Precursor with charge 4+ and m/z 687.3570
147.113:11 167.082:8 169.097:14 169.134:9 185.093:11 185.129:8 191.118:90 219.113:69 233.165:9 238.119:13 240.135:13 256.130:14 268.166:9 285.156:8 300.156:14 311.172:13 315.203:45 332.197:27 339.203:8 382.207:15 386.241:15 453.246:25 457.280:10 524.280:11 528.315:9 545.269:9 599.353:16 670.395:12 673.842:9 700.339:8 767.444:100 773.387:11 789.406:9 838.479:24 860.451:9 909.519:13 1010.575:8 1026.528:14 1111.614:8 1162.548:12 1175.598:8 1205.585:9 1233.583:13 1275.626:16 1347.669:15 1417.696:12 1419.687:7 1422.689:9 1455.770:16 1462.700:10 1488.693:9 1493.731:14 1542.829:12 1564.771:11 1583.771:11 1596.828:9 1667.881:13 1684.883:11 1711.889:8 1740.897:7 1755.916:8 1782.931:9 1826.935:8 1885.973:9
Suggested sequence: no reliable match
Precursor neutral mass: 2745.399 Da

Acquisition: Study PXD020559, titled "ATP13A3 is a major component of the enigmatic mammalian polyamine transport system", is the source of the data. Source organism: Cricetulus griseus. Conditions of this sample: strain: CHO cells; material: cells; extract: membrane fraction. The protease here was trypsin. Instrument = Q Exactive HF. Fragment m/z values are singly charged equivalents where a charge could be assigned, and as recorded otherwise.